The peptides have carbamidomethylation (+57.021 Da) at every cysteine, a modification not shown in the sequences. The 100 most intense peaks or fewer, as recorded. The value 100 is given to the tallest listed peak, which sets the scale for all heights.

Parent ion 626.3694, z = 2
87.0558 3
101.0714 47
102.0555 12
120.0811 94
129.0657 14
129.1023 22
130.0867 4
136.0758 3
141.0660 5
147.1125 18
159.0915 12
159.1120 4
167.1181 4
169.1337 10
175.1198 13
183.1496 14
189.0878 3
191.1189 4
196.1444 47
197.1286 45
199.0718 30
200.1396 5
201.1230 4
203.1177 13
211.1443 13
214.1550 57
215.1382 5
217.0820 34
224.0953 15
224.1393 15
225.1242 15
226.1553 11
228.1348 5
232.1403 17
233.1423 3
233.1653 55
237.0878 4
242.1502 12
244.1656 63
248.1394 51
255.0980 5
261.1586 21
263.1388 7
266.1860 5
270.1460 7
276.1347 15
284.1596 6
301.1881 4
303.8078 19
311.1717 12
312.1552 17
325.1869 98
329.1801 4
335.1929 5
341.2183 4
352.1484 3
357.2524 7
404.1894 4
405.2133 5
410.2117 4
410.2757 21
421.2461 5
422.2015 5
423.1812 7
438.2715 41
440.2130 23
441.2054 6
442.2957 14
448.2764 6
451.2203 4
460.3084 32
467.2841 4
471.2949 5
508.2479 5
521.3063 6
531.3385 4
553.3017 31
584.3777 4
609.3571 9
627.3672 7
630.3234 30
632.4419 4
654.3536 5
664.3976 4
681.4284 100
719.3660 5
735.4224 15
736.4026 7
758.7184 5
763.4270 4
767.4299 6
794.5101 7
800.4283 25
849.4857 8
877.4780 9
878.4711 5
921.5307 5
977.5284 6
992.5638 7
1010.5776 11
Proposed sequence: QLSEIPLNLPK, 99%
PTMs: none; Elemental formula: C57H98N14O17; Monoisotopic mass: 1250.7234 Da; Matched intensity: 42%; Bonds covered: 9 of 10; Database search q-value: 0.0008; Protein: Asporin (Aspn, Q99MQ4); Observed mass: 1250.724 Da; Specificity: one end was not made by the enzyme; Order not fixed by the main ion series: Q1-L2
Fragment annotation: 147.1125 y(1); 244.1656 y(2); 357.2524 y(3); 471.2949 y(4); 584.3777 y(5); 681.4284 y(6); 341.2183 y(6)^2; 794.5101 y(7); 1010.5776 y(9); 242.1502 b(2); 329.1801 b(3); 129.1023 y(1)-H2O; 130.0867 y(1)-NH3; 226.1553 y(2)-H2O; 664.3976 y(6)-NH3; 224.1393 b(2)-H2O; 225.1242 b(2)-NH3; 311.1717 b(3)-H2O; 312.1552 b(3)-NH3; 440.2130 b(4)-H2O; 553.3017 b(5)-H2O; 763.4270 b(7)-H2O; 877.4780 b(8)-H2O; 101.0714 a(1); 214.1550 a(2); 301.1881 a(3); 325.1869 int. PLN; 438.2715 int. IPLN; 87.0558 immonium N; 102.0555 immonium E

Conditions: In terms of species, the sample is from Mus musculus. Conditions of this sample: strain: C57BL/6; material: knee joint cartilage; health: osteoarthritis (anterior cruciate ligament transection). The sample was digested using trypsin. Instrument used: Q Exactive HF.